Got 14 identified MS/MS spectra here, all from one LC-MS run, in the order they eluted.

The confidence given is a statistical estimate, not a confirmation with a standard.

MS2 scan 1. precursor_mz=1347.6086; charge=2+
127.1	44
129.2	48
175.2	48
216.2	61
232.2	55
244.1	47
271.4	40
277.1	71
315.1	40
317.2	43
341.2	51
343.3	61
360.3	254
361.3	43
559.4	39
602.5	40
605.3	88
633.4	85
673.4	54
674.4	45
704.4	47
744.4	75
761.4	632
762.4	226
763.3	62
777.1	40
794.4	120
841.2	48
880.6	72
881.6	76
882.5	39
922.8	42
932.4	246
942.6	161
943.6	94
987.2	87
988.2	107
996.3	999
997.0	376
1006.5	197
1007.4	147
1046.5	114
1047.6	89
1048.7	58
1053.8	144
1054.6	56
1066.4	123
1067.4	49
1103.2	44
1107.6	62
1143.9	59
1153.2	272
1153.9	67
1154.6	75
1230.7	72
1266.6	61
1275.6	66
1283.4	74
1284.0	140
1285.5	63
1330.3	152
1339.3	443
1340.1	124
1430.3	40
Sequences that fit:
  AGGSGGSDDHRYSNLIGSSDGATGDRGK (0.90)
Error: +0.0 ppm
Assigned peaks: {"y3-NH3": 343.3, "y3": 360.3, "y3 isotope": 361.3, "y6": 633.4, "y7": 704.4, "y8-NH3": 744.4, "y8": 761.4, "y8 isotope": 762.4, "b16++": 794.4, "b10": 841.2, "y19-H2O++ or b21-H2O++": 987.2, "y19++ or b21++": 996.3, "y20++": 1053.8, "y12": 1107.6, "y22++": 1154.6, "b13-NH3": 1230.7, "y26++": 1284.0}

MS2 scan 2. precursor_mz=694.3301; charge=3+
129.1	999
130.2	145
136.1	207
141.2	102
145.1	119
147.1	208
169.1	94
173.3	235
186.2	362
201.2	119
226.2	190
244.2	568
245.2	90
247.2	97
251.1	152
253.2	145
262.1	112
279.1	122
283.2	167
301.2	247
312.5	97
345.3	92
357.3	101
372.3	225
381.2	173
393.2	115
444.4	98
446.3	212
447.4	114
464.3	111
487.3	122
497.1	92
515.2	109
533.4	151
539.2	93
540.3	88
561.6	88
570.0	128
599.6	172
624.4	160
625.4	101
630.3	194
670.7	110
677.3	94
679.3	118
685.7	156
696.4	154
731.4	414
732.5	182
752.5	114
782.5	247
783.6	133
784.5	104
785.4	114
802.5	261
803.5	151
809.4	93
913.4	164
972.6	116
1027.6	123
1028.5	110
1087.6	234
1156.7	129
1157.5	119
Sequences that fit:
  GKDYNFTVENM(+15.99)AAHDKPK (0.99)
Error: +0.0 ppm
Assigned peaks: {"y1-H2O": 129.1, "imm Y": 136.1, "y1": 147.1, "b2-NH3": 169.1, "b2": 186.2, "y2-H2O": 226.2, "y2": 244.2, "b3": 301.2, "y3": 372.3, "b4-H2O": 446.3, "b4": 464.3, "y4": 487.3, "y5": 624.4, "y13++": 752.5, "y14++ or b7-NH3": 809.4, "y8": 913.4, "y9": 1027.6, "y10": 1156.7}

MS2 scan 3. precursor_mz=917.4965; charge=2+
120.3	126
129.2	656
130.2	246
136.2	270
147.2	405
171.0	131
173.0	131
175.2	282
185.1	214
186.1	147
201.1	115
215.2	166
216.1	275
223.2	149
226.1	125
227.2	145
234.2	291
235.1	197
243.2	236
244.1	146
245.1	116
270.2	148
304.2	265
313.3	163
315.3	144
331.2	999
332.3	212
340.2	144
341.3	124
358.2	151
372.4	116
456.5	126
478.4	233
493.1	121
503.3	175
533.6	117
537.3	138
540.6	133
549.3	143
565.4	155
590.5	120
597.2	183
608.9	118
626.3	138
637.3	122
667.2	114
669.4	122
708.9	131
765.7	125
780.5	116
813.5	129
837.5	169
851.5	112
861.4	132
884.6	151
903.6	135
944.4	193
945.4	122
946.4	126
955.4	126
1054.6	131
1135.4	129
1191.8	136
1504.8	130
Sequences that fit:
  SKVGTIGHVAATSFFPSK (0.98)
Error: -0.0 ppm
Assigned peaks: {"imm F": 120.3, "y1-H2O": 129.2, "y1": 147.2, "b2": 216.1, "y2": 234.2, "b3": 315.3, "y3": 331.2, "b4": 372.4, "y4 or y9++": 478.4, "b8": 780.5, "y7": 813.5, "y8": 884.6, "y10": 1054.6, "y11 or b13-H2O": 1191.8}

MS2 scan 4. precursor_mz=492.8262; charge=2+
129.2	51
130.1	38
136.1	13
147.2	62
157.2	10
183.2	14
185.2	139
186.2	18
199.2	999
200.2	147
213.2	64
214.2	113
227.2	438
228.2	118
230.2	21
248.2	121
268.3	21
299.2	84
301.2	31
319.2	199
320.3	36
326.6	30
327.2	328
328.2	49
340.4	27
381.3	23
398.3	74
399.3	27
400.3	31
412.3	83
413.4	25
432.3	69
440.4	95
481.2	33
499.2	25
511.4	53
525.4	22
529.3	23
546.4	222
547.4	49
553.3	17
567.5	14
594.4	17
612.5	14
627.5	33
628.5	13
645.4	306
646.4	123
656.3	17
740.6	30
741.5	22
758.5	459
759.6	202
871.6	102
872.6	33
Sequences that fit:
  LLIVNIATK (0.99)
Error: -0.1 ppm
Assigned peaks: {"y1-H2O": 129.2, "y1": 147.2, "a2": 199.2, "b2": 227.2, "y2-H2O": 230.2, "y2": 248.2, "y3-H2O": 301.2, "y3": 319.2, "b3": 340.4, "y4": 432.3, "a5": 525.4, "y5-NH3": 529.3, "y5": 546.4, "y5 isotope": 547.4, "y6-H2O": 627.5, "y6-H2O isotope": 628.5, "y6": 645.4, "y6 isotope": 646.4, "y7-H2O": 740.6, "y7": 758.5, "y7 isotope": 759.6, "y8": 871.6, "y8 isotope": 872.6}

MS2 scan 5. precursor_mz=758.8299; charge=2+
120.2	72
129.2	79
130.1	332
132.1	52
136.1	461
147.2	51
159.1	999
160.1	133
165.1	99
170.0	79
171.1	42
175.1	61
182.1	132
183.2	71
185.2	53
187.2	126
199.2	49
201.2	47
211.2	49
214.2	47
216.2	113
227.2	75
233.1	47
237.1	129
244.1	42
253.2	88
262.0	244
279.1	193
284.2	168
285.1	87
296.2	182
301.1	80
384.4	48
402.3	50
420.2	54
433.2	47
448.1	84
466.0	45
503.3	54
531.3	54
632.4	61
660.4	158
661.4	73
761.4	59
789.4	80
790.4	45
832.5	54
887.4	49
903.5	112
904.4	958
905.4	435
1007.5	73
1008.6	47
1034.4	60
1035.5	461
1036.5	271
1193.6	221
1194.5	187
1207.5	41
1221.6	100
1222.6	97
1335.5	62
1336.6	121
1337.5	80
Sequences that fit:
  IRNFEEDMWNY (0.99)
Error: -0.0 ppm
Assigned peaks: {"imm F": 120.2, "imm Y": 136.1, "imm W": 159.1, "y1-NH3": 165.1, "y1": 182.1, "b2-NH3": 253.2, "y2-NH3": 279.1, "y2": 296.2, "b3": 384.4, "a4": 503.3, "b4": 531.3, "a5": 632.4, "b5": 660.4, "b5 isotope": 661.4, "a6": 761.4, "b6": 789.4, "b6 isotope": 790.4, "b7-NH3": 887.4, "b7": 904.4, "b7 isotope": 905.4, "a8": 1007.5, "b8": 1035.5, "b8 isotope": 1036.5, "a9": 1193.6, "b9": 1221.6, "b9 isotope": 1222.6, "b10": 1335.5}

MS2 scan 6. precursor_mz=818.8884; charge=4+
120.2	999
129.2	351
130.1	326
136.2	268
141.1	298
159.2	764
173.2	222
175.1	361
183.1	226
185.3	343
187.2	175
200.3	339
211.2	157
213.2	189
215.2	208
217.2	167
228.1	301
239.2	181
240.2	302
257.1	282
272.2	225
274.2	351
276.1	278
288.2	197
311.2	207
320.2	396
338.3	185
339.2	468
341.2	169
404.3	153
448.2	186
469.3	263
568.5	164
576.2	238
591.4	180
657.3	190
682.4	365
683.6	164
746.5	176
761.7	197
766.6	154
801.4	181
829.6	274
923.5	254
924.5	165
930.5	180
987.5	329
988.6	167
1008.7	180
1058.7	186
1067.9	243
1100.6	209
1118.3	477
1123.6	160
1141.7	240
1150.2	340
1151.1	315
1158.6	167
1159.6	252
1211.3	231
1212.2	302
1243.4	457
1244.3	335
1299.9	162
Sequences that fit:
  DGFQQVIWTDDATHTKLEEAGTM(+15.99)NVFFR (0.99)
Error: +0.0 ppm
Assigned peaks: {"imm F": 120.2, "imm W": 159.2, "y1": 175.1, "b3": 320.2, "b4": 448.2, "y3": 469.3, "b5": 576.2, "b6-H2O": 657.3, "y5": 682.4, "y5 isotope": 683.6, "y7": 930.5, "y8": 987.5, "y8 isotope": 988.6, "y9": 1058.7, "y20++": 1150.2, "y21++": 1243.4, "y22++": 1299.9}

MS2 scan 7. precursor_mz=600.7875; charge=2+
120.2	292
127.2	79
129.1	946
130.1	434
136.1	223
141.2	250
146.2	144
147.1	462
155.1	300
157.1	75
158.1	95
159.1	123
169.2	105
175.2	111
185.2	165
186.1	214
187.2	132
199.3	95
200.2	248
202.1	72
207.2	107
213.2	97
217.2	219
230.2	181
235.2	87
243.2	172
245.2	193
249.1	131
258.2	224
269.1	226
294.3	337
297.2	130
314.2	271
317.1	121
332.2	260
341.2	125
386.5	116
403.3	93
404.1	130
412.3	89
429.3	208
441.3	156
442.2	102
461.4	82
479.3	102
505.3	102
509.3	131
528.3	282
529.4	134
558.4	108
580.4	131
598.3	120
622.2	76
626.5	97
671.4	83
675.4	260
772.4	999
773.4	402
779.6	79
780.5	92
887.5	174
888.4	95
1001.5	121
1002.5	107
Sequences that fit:
  AGANDPFSFFK (0.99)
Error: -0.6 ppm
Assigned peaks: {"imm F": 120.2, "b2": 129.1, "y1": 147.1, "b3": 200.2, "y2": 294.3, "b4-NH3": 297.2, "b4": 314.2, "b5": 429.3, "y3": 441.3, "b6-NH3": 509.3, "y4": 528.3, "y4 isotope": 529.4, "y5": 675.4, "y6": 772.4, "y6 isotope": 773.4, "y7": 887.5, "y7 isotope": 888.4, "y8": 1001.5}

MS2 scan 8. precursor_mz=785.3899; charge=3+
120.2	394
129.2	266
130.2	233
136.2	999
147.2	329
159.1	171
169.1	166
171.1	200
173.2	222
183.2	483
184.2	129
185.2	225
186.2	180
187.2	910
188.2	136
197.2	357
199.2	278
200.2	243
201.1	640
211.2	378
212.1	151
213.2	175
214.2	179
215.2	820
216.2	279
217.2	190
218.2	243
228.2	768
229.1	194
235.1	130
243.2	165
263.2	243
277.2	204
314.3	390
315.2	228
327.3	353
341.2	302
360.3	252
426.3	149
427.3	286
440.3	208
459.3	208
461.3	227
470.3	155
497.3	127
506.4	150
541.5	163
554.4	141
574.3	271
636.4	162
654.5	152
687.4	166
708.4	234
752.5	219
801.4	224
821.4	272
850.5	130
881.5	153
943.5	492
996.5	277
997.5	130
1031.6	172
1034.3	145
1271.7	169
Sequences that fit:
  LNLYYVTLTNYDETYQNVK (0.90)
Error: +0.0 ppm
Assigned peaks: {"y1-H2O": 129.2, "imm Y": 136.2, "y1": 147.2, "b2": 228.2, "b3": 341.2, "y3": 360.3, "y4-H2O": 470.3, "b9++": 541.5, "y6": 752.5, "b7-NH3": 850.5, "y7": 881.5, "y8": 996.5, "y8 isotope": 997.5}

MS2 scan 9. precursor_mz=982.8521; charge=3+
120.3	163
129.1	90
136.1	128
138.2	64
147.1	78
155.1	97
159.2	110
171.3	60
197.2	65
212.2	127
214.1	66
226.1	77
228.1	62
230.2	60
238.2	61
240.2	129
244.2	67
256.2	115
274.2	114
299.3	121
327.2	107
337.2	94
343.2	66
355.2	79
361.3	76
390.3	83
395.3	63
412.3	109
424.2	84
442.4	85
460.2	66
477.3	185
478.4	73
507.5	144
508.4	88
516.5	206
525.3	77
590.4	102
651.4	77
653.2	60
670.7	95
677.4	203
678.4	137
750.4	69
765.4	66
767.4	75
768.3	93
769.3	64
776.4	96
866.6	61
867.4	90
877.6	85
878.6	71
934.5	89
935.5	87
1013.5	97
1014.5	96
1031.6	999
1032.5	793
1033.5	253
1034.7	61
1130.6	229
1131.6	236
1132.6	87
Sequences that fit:
  GSIPNSLLNQVDTSFGSVVPGTVSISGSVK (0.90)
Error: -0.0 ppm
Assigned peaks: {"y1-H2O": 129.1, "y1": 147.1, "y2-H2O": 228.1, "a3": 230.2, "b3-H2O": 240.2, "a4": 327.2, "b4-H2O": 337.2, "b4": 355.2, "y4": 390.3, "y5-NH3": 460.2, "y5": 477.3, "y5 isotope": 478.4, "y11++": 516.5, "y6": 590.4, "b7-H2O": 651.4, "y7": 677.4, "b8-NH3": 765.4, "y8": 776.4, "y9": 877.6, "y10": 934.5, "y11-H2O": 1013.5, "y11": 1031.6, "y11 isotope": 1032.5, "y12": 1130.6}

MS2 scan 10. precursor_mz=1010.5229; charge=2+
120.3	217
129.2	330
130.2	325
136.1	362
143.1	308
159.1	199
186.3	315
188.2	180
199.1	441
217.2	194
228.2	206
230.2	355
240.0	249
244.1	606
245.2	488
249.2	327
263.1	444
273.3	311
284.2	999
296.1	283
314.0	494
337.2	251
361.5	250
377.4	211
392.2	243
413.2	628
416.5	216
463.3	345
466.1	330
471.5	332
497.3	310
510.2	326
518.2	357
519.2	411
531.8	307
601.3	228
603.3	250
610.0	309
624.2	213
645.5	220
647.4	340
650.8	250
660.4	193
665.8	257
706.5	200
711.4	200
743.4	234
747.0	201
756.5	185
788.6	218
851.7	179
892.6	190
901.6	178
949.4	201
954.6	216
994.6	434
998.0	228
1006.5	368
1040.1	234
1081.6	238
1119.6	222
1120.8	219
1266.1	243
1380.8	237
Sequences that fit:
  GLLIDFEIIGSNFNNEPK (0.90)
Error: -0.0 ppm
Assigned peaks: {"imm F": 120.3, "y1-H2O": 129.2, "a2": 143.1, "y2": 244.1, "b3": 284.2, "y5": 601.3, "b7": 788.6, "b8": 901.6, "y8": 949.4, "y9": 1006.5, "y10": 1119.6}

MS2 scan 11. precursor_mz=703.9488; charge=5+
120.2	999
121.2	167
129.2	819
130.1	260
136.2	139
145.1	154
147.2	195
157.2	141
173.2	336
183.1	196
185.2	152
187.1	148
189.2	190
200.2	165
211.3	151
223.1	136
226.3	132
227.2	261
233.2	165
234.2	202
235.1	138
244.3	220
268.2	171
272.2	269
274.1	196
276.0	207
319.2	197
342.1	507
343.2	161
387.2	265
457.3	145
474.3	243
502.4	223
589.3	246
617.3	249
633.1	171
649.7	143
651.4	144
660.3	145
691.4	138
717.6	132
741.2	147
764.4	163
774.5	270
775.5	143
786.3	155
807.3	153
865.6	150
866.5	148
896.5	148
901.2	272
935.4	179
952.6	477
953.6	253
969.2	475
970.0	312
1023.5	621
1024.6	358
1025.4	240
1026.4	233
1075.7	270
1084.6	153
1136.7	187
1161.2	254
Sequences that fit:
  MGSPEDFGNFITAVIHEGSFDKLASYIDQAKK (0.99)
Error: -0.1 ppm
Assigned peaks: {"imm F": 120.2, "y1-H2O": 129.2, "imm Y": 136.2, "y1": 147.2, "b2": 189.2, "b3": 276.0, "y4-NH3": 457.3, "y4": 474.3, "y5": 589.3, "b6": 617.3, "y11++": 633.1, "b7": 764.4, "y7": 865.6, "b9": 935.4, "y8": 952.6, "y8 isotope": 953.6, "y17++": 969.2, "y9": 1023.5, "y9 isotope": 1024.6, "y10": 1136.7, "y21++": 1161.2}

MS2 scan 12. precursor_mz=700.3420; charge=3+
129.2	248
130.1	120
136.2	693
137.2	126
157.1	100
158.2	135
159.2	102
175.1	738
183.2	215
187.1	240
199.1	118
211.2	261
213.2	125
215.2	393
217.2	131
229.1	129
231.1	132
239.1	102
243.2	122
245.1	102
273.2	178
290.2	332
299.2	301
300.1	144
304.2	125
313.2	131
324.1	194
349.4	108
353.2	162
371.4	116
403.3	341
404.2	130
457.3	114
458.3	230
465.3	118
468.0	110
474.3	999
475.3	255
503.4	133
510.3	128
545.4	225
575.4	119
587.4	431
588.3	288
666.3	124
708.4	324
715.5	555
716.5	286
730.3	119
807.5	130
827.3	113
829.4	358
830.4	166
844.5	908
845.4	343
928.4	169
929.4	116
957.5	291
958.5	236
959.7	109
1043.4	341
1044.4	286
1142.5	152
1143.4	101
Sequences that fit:
  YYGGC(+57.02)EVVDVIEQIAIDR (0.99)
Error: +0.0 ppm
Assigned peaks: {"imm Y": 136.2, "y1": 175.1, "y2": 290.2, "a2": 299.2, "y3": 403.3, "y3 isotope": 404.2, "y4-NH3": 457.3, "y4": 474.3, "y4 isotope": 475.3, "y5": 587.4, "y6": 715.5, "y6 isotope": 716.5, "b6": 730.3, "b7": 829.4, "b7 isotope": 830.4, "y7": 844.5, "y7 isotope": 845.4, "b8": 928.4, "b8 isotope": 929.4, "y8": 957.5, "b9": 1043.4, "b9 isotope": 1044.4, "b10": 1142.5, "b10 isotope": 1143.4}

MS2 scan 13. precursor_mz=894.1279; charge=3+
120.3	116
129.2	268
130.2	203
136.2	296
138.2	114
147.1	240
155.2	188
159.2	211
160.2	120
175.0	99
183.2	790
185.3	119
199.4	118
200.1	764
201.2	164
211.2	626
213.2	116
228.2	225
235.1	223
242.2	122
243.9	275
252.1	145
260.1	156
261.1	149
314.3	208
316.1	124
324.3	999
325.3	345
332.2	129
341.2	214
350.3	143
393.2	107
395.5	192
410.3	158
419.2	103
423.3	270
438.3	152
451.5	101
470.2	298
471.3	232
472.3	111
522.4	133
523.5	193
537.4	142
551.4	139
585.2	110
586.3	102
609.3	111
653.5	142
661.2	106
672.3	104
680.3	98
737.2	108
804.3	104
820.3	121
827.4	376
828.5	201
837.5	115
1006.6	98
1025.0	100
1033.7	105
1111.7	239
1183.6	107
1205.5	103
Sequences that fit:
  NLPIIVPGWEDSTM(+15.99)GNIFASYVIK (0.90)
  NLPIIVP(+15.99)GWEDSTMGNIFASYVIK (0.10)
Error: +0.0 ppm
Assigned peaks, assuming the first: {"imm F": 120.3, "imm Y": 136.2, "y1": 147.1, "imm W": 159.2, "a2": 200.1, "b2-NH3": 211.2, "b2": 228.2, "y2-H2O": 242.2, "y2": 260.1, "a4": 410.3, "b4": 438.3, "y4": 522.4, "b5": 551.4, "y5": 609.3, "y7": 827.4, "y7 isotope": 828.5, "y10": 1111.7}

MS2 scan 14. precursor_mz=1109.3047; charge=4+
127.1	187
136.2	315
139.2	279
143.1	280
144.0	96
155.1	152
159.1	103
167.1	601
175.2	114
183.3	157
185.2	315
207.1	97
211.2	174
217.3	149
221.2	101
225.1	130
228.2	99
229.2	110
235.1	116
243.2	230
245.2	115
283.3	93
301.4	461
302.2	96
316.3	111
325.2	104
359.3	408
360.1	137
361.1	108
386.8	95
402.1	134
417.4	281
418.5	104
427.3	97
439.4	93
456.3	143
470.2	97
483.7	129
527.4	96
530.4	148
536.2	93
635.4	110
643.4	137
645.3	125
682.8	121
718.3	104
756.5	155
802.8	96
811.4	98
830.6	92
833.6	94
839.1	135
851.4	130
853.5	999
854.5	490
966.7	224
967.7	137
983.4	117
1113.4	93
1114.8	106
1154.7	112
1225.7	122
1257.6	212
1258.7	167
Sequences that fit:
  AYYGPGFLLTAAPETQYVQGGYTTYTDTFGSFLPIIQNLR (0.90)
Error: +0.0 ppm
Assigned peaks: {"imm Y": 136.2, "y1": 175.2, "b2": 235.1, "y7++ or a4": 427.3, "y4": 530.4, "y5": 643.4, "y6": 756.5, "b8-H2O": 851.4, "y7": 853.5, "y7 isotope": 854.5, "y8": 966.7, "y8 isotope": 967.7, "b11": 1154.7, "b12": 1225.7, "y11": 1257.6, "y11 isotope": 1258.7}

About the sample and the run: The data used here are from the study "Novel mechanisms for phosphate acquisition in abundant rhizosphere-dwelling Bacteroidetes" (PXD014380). In terms of species, the sample is from Flavobacterium sp. 316. Cultures in Minimal A medium (glucose) with 1.4 mM or 50 µM KH2PO4, harvested mid-exponential (~18 h); tryptic peptides, nanoLC reversed phase C18 (PepMap), Orbitrap Fusion, HCD with ion trap MS2, label-free quantification (MaxQuant). Conditions of this sample: strain: DSM2064 (UW101); treatment: phosphate replete; dose: 1.4 mM KH2PO4; medium: Minimal A medium with glucose. Enzyme: trypsin. Acquired on Orbitrap Fusion ETD. MS2 resolution: low (0.5 m/z tolerance).